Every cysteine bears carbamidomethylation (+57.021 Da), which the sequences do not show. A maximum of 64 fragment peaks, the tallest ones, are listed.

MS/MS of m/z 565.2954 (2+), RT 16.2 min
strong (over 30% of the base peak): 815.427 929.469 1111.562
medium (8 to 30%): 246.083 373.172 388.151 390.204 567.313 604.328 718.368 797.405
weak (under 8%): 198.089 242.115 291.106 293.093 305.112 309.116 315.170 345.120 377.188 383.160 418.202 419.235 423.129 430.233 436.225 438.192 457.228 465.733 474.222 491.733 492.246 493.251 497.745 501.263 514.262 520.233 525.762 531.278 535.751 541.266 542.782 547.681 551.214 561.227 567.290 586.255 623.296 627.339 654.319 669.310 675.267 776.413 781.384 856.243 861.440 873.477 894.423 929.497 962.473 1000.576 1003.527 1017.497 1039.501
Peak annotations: {"315.170": "b3", "373.172": "y3-17", "390.204": "y3", "474.222": "y4-17", "604.328": "y5", "718.368": "y6", "797.405": "y7-18", "815.427": "y7", "929.469": "y8"}
Suggested sequence: TVNPNLTNEK (0.99)
Formula: C47H80N14O18; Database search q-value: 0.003; Order taken from the database: T1-V2, L6-T7, N8-K10

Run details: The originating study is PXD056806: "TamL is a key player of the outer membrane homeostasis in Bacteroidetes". Source species: Flavobacterium johnsoniae. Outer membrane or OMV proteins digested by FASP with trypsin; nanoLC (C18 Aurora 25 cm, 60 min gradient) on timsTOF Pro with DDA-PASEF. Experimental condition: medium: CYE medium. Enzyme used for proteolysis: trypsin. The mass spectrometer was timsTOF Pro.